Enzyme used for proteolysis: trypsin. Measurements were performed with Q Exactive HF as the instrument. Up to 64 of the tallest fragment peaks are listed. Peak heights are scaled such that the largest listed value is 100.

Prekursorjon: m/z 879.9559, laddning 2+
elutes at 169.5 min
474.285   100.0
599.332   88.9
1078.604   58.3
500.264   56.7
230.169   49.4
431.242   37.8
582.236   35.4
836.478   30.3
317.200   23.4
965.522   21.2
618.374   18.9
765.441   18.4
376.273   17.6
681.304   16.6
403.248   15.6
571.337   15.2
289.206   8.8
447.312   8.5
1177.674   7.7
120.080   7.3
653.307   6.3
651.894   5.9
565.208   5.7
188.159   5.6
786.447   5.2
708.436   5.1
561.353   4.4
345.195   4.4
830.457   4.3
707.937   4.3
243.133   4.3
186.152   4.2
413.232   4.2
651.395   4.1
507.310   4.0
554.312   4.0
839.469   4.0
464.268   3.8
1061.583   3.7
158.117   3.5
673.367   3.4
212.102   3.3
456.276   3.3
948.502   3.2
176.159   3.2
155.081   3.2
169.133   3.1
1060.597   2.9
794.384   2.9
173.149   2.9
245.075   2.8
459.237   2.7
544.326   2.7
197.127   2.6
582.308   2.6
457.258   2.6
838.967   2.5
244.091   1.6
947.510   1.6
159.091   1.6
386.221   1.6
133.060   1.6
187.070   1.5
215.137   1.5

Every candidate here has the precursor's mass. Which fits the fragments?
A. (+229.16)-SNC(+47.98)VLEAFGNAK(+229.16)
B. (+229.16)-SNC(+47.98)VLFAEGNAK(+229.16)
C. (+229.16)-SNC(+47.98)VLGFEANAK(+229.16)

Selected: A, (+229.16)-SNC(+47.98)VLEAFGNAK(+229.16). Tally of matched b and y ions: 14 for A, 12 for B and 11 for C.

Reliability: probable
Peak annotations:
120.080: imm F
215.137: internal LE-CO
230.169: whole tag
243.133: internal LE
289.206: a1
317.200: b1
376.273: y1
403.248: a2
413.232: b2-H2O
431.242: b2
447.312: y2
544.326: y3-NH3
561.353: y3
565.208: b3-NH3
582.236: b3
618.374: y4
653.307: a4
681.304: b4
765.441: y5
794.384: b5
836.478: y6
947.510: y7-H2O
948.502: y7-NH3
965.522: y7
1060.597: y8-H2O
1061.583: y8-NH3
1078.604: y8
1177.674: y9